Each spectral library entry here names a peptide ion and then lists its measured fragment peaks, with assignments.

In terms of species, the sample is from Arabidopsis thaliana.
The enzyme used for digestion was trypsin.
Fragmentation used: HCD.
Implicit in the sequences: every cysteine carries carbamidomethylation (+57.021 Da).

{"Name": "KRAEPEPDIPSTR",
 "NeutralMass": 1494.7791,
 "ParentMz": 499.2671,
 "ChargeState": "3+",
 "ions": [[129.102, 3], [175.119, 11, "y1"], [178.226, 44], [185.092, 7, "internal PS"], [199.108, 5, "internal EP-CO"], [213.087, 32, "internal PD"], [227.102, 7, "internal EP"], [230.629, 12, "y4++"], [259.140, 3, "y2-NH3"], [276.167, 3, "y2"], [277.674, 4], [291.672, 12, "b5++"], [326.170, 3, "internal PDI"], [342.195, 9], [346.173, 3, "y3-NH3"], [347.187, 4, "b6-H2O++"], [356.193, 11, "b6++"], [363.199, 15, "y3"], [393.211, 3, "y7++"], [404.720, 3, "b7++"], [442.241, 5, "y4-H2O"], [443.226, 12, "y4-NH3"], [453.228, 4, "b8-H2O++"], [457.287, 8, "a4"], [460.251, 100, "y4"], [462.238, 9], [462.734, 5], [468.257, 7, "b4-NH3"], [485.283, 25, "b4"], [573.335, 39, "y5"], [582.337, 4, "b5"], [614.326, 6], [683.383, 22, "a6"], [688.362, 18, "y6"], [694.354, 4, "b6-NH3"], [711.377, 39, "b6"], [785.413, 28, "y7"], [851.474, 3], [905.441, 8, "b8-H2O"], [923.455, 39, "b8"]]}
How sure: confident

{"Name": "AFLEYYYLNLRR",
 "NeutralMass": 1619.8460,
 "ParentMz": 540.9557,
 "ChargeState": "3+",
 "ions": [[136.075, 25, "immonium Y"], [151.686, 3], [158.168, 4], [163.930, 4], [172.564, 3], [175.118, 16, "y1"], [178.215, 80], [178.236, 100], [191.117, 39, "a2"], [215.139, 8, "internal LE-CO"], [219.112, 13, "b2"], [219.226, 4], [233.163, 4], [243.133, 13, "internal LE"], [265.116, 6], [299.139, 14, "internal YY-CO"], [327.134, 7, "internal YY"], [354.313, 4], [417.753, 4, "y6++"], [440.292, 4], [499.285, 10, "y7++"], [523.402, 5], [580.815, 34, "y8++"], [636.330, 8, "y9-H2O++"], [636.832, 10, "y9-NH3++"], [645.336, 31, "y9++"], [654.408, 7, "y5-NH3"], [701.879, 42, "y10++"], [774.452, 6], [817.464, 15, "y6-NH3"], [834.484, 5, "y6"], [980.533, 11, "y7-NH3"], [997.564, 5, "y7"], [1057.507, 4], [1143.589, 8, "y8-NH3"]]}
How sure: confident

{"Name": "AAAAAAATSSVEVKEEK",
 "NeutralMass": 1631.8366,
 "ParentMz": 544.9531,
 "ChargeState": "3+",
 "ions": [[136.075, 9], [143.081, 21, "b2"], [147.112, 11, "y1"], [169.097, 8], [171.112, 3], [175.119, 6], [178.219, 100], [178.238, 45], [181.588, 3], [186.124, 7, "a3"], [199.179, 5], [201.123, 11], [214.119, 20, "b3"], [220.771, 3], [229.117, 5], [240.133, 3], [242.186, 4], [244.163, 3], [258.145, 5, "y2-H2O"], [276.157, 5, "y2"], [285.155, 8, "b4"], [304.036, 3], [381.236, 3], [401.398, 3], [417.863, 3], [467.224, 5], [533.294, 5, "y4"], [570.514, 4], [580.306, 5], [612.313, 4], [632.349, 4], [717.390, 4], [761.394, 6, "y6"], [818.414, 4], [860.465, 7, "y7"], [947.497, 10, "y8"], [1034.536, 12, "y9"], [1058.518, 5], [1135.590, 6, "y10"], [1306.157, 4]]}
How sure: confident

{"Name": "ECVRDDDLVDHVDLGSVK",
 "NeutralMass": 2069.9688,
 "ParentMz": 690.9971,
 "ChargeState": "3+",
 "ions": [[175.119, 4], [178.221, 100], [178.241, 18], [178.251, 4], [233.094, 4], [246.181, 4, "y2"], [250.118, 14], [272.069, 4, "b2-H2O"], [278.114, 8], [335.134, 3], [404.155, 4], [427.742, 7, "y8++"], [503.321, 6, "y5"], [547.285, 5], [618.346, 10, "y6"], [648.377, 3], [677.790, 11, "b11++"], [685.325, 5, "precursor-NH3+++"], [717.416, 7, "y7"], [733.350, 28], [775.303, 5, "b6"], [775.831, 8, "b13-H2O++"], [776.322, 5, "b13-NH3++"], [784.838, 17, "b13++"], [846.434, 19], [854.474, 5, "y8"], [870.384, 5], [890.331, 33, "b7"], [895.396, 3], [904.409, 6, "b16-H2O++"], [913.403, 5, "b16++"], [959.511, 8], [969.496, 7, "y9"], [1003.412, 15, "b8"], [1046.539, 6], [1074.478, 4], [1102.480, 6, "b9"], [1103.564, 26], [1199.493, 4, "b10-H2O"], [1217.505, 29, "b10"]]}
How sure: confident

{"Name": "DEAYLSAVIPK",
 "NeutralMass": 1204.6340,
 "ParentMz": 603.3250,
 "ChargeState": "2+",
 "ions": [[110.071, 2], [120.080, 6], [129.102, 4, "y1-H2O"], [136.075, 8, "immonium Y"], [147.112, 5, "y1"], [159.076, 3, "internal SA"], [175.119, 2], [178.201, 3], [178.210, 3], [178.228, 100], [181.061, 5], [187.086, 2], [199.071, 2], [199.180, 3], [201.125, 2, "internal LS"], [207.113, 3], [217.082, 25, "a2"], [226.154, 4, "y2-H2O"], [244.165, 29, "y2"], [245.077, 38, "b2"], [249.957, 2], [258.145, 5, "internal SAV"], [272.165, 2], [316.114, 15, "b3"], [319.112, 4], [343.236, 2], [357.250, 7, "y3"], [365.117, 7], [371.229, 9, "internal LSAV"], [417.212, 2], [479.179, 2, "b4"], [534.289, 4], [605.328, 3], [614.385, 7, "y6"], [727.470, 9, "y7"], [800.464, 3], [890.529, 4, "y8"], [947.531, 3], [961.570, 3, "y9"], [980.491, 6]]}
How sure: confident